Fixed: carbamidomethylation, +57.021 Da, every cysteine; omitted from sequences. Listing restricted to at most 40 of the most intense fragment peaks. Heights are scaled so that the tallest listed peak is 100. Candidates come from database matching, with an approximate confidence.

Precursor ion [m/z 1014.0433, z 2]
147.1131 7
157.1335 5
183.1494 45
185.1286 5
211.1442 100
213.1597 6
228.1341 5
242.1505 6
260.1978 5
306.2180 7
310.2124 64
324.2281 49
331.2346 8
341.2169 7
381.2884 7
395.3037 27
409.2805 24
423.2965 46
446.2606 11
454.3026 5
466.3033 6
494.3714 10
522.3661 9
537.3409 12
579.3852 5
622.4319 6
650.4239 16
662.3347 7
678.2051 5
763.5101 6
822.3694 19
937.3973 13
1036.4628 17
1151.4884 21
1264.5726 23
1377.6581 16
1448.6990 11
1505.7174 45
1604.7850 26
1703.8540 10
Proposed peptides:
* LPIVVGALLDVDCSEDAIK | near certain
Mods: only the fixed ones
Molecular formula: C89H151N21O30S
Monoisotopic mass: 2026.0656 Da
Share of listed intensity explained: 98%
Backbone bonds with an ion: 16 of 18
Protein's organism: Caenorhabditis elegans
Precursor neutral mass: 2026.072 Da
Annotated peaks: 147.1131 = y_1, 157.1335 = int. AL-CO, 183.1494 = a_2, 185.1286 = int. AL, 211.1442 = b_2, 213.1597 = int. IV, 228.1341 = int. VGA, 242.1505 = int. GAL, 260.1978 = y_2, 306.2180 = b_3-H2O, 310.2124 = int. PIV, 324.2281 = b_3, 331.2346 = y_3, 341.2169 = int. VGAL, 395.3037 = a_4, 409.2805 = int. PIVV, 423.2965 = b_4, 446.2606 = y_4, 466.3033 = int. PIVVG, 494.3714 = a_5, 522.3661 = b_5, 537.3409 = int. PIVVGA, 579.3852 = b_6, 622.4319 = a_7, 650.4239 = b_7, 662.3347 = y_6, 763.5101 = b_8, 822.3694 = y_7, 937.3973 = y_8, 1036.4628 = y_9, 1151.4884 = y_10, 1264.5726 = y_11, 1377.6581 = y_12, 1448.6990 = y_13, 1505.7174 = y_14, 1604.7850 = y_15, 1703.8540 = y_16

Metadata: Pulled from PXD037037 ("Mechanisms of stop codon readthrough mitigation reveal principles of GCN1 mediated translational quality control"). Species listed for the study: Caenorhabditis elegans and Homo sapiens. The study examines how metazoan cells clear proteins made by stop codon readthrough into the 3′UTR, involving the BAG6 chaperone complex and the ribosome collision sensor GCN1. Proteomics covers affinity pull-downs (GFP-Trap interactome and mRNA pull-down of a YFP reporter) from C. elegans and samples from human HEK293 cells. The proteins were cleaved with trypsin. Instrument used: Q Exactive HF. Fragmentation used: HCD.